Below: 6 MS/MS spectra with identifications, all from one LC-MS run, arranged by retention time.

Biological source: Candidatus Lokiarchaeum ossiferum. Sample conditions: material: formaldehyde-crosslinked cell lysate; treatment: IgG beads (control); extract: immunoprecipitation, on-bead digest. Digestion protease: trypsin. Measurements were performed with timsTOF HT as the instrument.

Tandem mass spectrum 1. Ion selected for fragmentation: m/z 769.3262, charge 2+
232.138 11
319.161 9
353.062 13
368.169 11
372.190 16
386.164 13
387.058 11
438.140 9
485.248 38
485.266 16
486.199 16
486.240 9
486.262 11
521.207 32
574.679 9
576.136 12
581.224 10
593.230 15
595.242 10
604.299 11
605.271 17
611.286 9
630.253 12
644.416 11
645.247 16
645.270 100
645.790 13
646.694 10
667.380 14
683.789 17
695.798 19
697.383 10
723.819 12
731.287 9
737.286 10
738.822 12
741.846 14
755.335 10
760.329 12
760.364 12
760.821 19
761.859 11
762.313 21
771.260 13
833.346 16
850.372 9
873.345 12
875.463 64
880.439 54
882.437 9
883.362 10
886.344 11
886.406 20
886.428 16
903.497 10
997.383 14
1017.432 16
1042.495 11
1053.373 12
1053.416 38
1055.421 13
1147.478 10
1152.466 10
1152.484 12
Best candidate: FTHVGDTC(cam)VEC(cam)GR
Estimated confidence: almost certain, 99%
Mods: carbamidomethylation on C8 and carbamidomethylation on C11; Protein match: Formate dehydrogenase subunit beta (NEF87_000179, A0ABY6HMU2); Order not shown by the fragments: G5-V9, E10-C11, G12-R13
Explained peaks: [(232.138, "y2"), (521.207, "y4"), (1053.416, "y9"), (1152.484, "y10"), (645.270, "y11²⁺"), (695.798, "y12²⁺"), (485.248, "b4"), (1017.432, "b9"), (762.313, "y6-H2O"), (368.169, "b3-H2O"), (760.329, "parent-H2O²⁺"), (760.821, "parent-NH3²⁺")]

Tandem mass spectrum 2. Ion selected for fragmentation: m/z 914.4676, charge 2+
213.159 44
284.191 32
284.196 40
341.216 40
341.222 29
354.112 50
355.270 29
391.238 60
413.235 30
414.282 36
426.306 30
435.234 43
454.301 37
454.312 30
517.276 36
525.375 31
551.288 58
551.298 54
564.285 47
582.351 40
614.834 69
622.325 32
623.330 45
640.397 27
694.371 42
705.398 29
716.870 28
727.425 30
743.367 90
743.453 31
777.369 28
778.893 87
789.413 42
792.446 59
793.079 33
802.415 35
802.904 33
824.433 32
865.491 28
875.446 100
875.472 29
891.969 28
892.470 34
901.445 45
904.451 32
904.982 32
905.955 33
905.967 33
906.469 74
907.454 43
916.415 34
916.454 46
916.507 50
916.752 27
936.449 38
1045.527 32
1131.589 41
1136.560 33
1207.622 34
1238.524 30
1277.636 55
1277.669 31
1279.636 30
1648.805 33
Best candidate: GTLAHAAAVTGDTVGDPFK
Estimated confidence: highly likely, 90%
Mods: none; Protein match: K(+)-insensitive pyrophosphate-energized proton pump (hppA, A0ABY6HLR5); Order not shown by the fragments: G1-L3, H5-A6, A8-V9, T10-D16, P17-K19
Explained peaks: [(391.238, "y3"), (1277.636, "y13"), (743.367, "y15²⁺"), (778.893, "y16²⁺"), (551.298, "b6"), (622.325, "b7"), (792.446, "b9"), (875.472, "b10-H2O"), (905.955, "parent-NH3²⁺")]

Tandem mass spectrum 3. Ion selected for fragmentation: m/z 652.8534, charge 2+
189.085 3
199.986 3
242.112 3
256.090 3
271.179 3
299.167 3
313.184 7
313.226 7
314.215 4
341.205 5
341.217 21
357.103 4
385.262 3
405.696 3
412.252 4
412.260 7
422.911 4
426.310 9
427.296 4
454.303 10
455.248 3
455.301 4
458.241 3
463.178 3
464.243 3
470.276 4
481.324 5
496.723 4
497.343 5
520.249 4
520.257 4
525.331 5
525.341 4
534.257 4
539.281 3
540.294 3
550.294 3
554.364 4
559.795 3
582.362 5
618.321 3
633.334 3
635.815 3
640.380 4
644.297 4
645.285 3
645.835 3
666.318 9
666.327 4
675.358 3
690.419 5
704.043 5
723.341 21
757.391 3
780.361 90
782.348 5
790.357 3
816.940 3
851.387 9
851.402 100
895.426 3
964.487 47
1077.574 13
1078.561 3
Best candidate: GAVIIAGGFSEAGR
Estimated confidence: highly likely, 90%
Mods: none; Protein match: Acetate--CoA ligase [ADP-forming] II subunit alpha (NEF87_004163, A0ABY6HWH2); Order not shown by the fragments: G1-V3, F9-R14
Explained peaks: [(666.318, "y6"), (723.341, "y7"), (780.361, "y8"), (851.402, "y9"), (964.487, "y10"), (1077.574, "y11"), (539.281, "y11²⁺"), (341.217, "b4"), (454.303, "b5"), (525.341, "b6"), (582.362, "b7"), (313.226, "a4"), (426.310, "a5"), (497.343, "a6"), (554.364, "a7")]

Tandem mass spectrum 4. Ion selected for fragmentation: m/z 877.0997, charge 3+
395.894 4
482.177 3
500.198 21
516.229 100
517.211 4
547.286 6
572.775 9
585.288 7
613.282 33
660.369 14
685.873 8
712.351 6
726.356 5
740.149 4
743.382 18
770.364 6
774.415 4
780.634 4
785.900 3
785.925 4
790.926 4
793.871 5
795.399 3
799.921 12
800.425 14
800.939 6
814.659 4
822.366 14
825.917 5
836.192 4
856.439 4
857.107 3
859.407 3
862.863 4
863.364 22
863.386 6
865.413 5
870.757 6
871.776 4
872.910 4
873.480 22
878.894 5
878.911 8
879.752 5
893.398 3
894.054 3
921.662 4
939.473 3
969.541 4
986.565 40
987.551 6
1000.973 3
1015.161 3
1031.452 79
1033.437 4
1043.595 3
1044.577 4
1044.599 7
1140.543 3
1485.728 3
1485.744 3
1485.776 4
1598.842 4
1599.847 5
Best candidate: FTANIINVIGPETDIPAPDM(ox)NTGGR
Estimated confidence: highly likely, 90%
Mods: oxidation on M20; Protein match: Glutamate dehydrogenase (NEF87_004432, A0ABY6HZ48); Order not shown by the fragments: F1-I5, P11-D14, P16-A17, P18-R25
Explained peaks: [(863.364, "y8"), (1031.452, "y10"), (516.229, "y10²⁺"), (572.775, "y11²⁺"), (793.871, "y15²⁺"), (822.366, "y16²⁺"), (878.911, "y17²⁺"), (547.286, "b5"), (660.369, "b6"), (774.415, "b7"), (873.480, "b8"), (986.565, "b9"), (1043.595, "b10"), (1485.744, "b14"), (1598.842, "b15"), (969.541, "b9-NH3"), (1599.847, "b15+i")]

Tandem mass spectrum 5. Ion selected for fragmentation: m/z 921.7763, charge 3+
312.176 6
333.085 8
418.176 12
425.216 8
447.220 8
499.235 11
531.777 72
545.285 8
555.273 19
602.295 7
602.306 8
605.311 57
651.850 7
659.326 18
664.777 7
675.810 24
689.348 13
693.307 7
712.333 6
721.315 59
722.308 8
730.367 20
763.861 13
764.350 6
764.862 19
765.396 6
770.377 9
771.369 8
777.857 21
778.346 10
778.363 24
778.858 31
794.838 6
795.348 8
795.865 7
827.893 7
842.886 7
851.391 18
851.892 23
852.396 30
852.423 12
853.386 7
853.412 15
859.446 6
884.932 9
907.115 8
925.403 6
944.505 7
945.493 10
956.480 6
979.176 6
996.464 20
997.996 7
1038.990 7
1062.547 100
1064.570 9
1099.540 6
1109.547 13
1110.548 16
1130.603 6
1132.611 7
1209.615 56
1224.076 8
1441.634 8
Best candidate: DTIQHAQMAIDC(cam)GIFPLYEIENGK
Estimated confidence: highly likely, 90%
Mods: carbamidomethylation on C12; Protein match: Pyruvate synthase subunit PorB (NEF87_002422, A0ABY6HTD5); Order not shown by the fragments: D1-A9, C12-G13, P16-Y18, E19-I20, E21-K24
Explained peaks: [(447.220, "y4"), (689.348, "y6"), (1062.547, "y9"), (531.777, "y9²⁺"), (1209.615, "y10"), (605.311, "y10²⁺"), (770.377, "y13²⁺"), (827.893, "y14²⁺"), (996.464, "b9"), (1109.547, "b10"), (555.273, "b10²⁺"), (1441.634, "b13"), (721.315, "b13²⁺"), (777.857, "b14²⁺"), (851.391, "b15²⁺"), (333.085, "int DC(cam)G"), (778.363, "b14²⁺+i"), (778.858, "b14²⁺+2i"), (851.892, "b15²⁺+i"), (852.396, "b15²⁺+2i"), (1110.548, "b10+i")]

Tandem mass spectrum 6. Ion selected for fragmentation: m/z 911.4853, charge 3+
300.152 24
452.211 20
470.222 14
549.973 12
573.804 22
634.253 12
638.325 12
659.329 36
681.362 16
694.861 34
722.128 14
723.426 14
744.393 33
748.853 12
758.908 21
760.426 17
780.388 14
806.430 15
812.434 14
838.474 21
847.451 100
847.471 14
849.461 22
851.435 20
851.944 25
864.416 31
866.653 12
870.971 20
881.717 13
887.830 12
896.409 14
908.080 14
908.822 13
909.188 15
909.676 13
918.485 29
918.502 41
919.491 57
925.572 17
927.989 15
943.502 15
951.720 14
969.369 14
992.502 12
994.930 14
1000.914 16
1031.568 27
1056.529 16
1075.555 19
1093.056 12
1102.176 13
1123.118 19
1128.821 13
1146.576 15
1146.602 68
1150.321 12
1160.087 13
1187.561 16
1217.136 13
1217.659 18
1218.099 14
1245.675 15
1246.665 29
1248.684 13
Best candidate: DAISTYNVKPGELVVDIASNDGTLLK
Estimated confidence: almost certain, 99%
Mods: none; Protein match: Class I SAM-dependent methyltransferase (NEF87_004330, A0ABY6HX06); Order not shown by the fragments: D1-A2, S4-T5, Y6-V8, P10-G11, N20-K26
Explained peaks: [(760.426, "y7"), (847.451, "y8"), (918.485, "y9"), (1031.568, "y10"), (1146.602, "y11"), (1245.675, "y12"), (870.971, "y17²⁺"), (1123.118, "y21²⁺"), (1217.136, "y23²⁺"), (849.461, "y24³⁺"), (300.152, "b3"), (864.416, "b8"), (992.502, "b9"), (1146.576, "b11"), (573.804, "b11²⁺"), (638.325, "b12²⁺"), (694.861, "b13²⁺"), (744.393, "b14²⁺"), (851.435, "b16²⁺"), (943.502, "b18²⁺"), (470.222, "b5-H2O"), (1093.056, "b21-NH3²⁺")]